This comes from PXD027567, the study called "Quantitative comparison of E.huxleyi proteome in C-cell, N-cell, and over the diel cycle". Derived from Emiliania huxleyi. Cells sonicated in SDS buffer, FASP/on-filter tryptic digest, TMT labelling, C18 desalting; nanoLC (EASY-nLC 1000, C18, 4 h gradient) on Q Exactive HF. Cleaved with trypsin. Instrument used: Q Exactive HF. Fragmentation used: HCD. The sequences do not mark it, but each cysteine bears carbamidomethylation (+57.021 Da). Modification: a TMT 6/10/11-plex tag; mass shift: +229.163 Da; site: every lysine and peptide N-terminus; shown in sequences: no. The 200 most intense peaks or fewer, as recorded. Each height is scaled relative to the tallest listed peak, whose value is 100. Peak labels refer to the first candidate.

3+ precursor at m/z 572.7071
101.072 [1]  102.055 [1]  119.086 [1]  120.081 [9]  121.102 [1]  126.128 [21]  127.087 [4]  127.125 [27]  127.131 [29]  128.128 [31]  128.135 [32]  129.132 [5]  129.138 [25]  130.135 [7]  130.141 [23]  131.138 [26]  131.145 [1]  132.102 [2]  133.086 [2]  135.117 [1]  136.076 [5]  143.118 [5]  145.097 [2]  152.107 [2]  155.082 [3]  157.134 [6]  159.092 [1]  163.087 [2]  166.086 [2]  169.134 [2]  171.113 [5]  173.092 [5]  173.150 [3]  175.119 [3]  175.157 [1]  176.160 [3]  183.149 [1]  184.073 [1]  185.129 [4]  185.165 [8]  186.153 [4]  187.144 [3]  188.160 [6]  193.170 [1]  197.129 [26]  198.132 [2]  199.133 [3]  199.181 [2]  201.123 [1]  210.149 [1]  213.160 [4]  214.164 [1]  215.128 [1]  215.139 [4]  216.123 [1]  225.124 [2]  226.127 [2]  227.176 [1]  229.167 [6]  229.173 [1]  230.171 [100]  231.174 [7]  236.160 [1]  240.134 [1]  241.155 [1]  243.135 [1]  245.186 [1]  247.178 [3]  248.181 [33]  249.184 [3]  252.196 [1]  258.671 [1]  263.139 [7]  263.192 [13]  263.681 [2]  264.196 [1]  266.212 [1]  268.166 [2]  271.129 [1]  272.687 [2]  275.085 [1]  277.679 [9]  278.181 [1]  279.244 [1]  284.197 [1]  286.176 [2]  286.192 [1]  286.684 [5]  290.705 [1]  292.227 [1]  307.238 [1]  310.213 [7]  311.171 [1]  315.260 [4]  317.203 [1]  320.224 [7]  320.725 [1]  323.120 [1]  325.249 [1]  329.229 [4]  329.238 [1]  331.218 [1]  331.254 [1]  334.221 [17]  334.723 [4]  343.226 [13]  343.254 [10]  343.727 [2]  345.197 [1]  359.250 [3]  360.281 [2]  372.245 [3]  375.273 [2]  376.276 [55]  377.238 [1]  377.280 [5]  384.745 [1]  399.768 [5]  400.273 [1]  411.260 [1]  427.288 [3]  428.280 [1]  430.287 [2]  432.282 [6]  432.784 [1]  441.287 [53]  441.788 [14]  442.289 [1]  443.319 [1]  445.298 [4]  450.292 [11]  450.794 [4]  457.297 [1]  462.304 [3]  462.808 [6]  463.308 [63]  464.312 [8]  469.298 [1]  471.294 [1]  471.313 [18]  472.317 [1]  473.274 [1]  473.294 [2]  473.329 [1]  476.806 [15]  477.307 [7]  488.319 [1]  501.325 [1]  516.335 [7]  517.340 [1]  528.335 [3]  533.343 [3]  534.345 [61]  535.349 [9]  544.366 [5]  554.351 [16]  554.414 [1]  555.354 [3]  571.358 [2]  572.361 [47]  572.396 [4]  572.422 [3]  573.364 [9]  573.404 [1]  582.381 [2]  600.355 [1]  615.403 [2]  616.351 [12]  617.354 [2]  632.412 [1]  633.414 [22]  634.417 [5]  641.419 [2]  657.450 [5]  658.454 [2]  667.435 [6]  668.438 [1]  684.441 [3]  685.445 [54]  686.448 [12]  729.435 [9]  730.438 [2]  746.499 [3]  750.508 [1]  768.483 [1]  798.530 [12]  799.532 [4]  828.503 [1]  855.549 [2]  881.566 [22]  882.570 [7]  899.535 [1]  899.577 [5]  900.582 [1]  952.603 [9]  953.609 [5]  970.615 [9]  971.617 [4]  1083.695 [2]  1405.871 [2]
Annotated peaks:
ion	m/z
y1 +K	376.28
y2 +S	463.31
y3 +A	534.35
y4 +V	633.41
y5 +L	746.50
y8^2+ +LTA	516.34
b1 +L	343.25
b2 +Q	471.31
b4 +TL	685.45
b5 +L	798.53
b6 +T	899.58
b7 +A	970.62
b8 +L	1083.70
y1-17	359.25
y2-18	445.30
y3-18^2+	258.67
y4-18	615.40
b3-18	554.35
b4-18	667.44
b6-18	881.57
b7-18	952.60
a1	315.26
a2	443.32
a3	544.37
a4	657.45
internal VA-28	143.12
internal TA-28	145.10
internal TA-18	155.08
internal AL-28	157.13
internal VA	171.11
internal TA	173.09
internal AL	185.13
internal LV-28	185.17
internal TL-28	187.14
internal TL-18	197.13
internal LL-28	199.18
internal LV	213.16
internal TL	215.14
internal LL	227.18
internal LTA-18	268.17
internal ALV	284.20
internal LTA	286.18
imm. Q	101.07
intact tag	230.17
reporter ion	126.13
reporter ion	127.13
reporter ion	127.13
reporter ion	128.13
reporter ion	128.14
reporter ion	129.13
reporter ion	129.14
reporter ion	130.14
reporter ion	130.14
reporter ion	131.14
reporter ion	131.15
internal TL-18 13C	198.13
internal LV 13C	214.16
intact tag 13C	231.17
y1 13C	377.28
y2 13C	464.31
b2 13C	472.32
y3 13C	535.35
b3-18 13C	555.35
y4 13C	634.42
a4 13C	658.45
b4-18 13C	668.44
b4 13C	686.45
b5 13C	799.53
b6-18 13C	882.57
b6 13C	900.58
b7-18 13C	953.61
b7 13C	971.62
Sequences that fit:
1) LQTLLTALVASK, confident
Intensity explained: 64%; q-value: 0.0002; Measured neutral mass: 1715.099 Da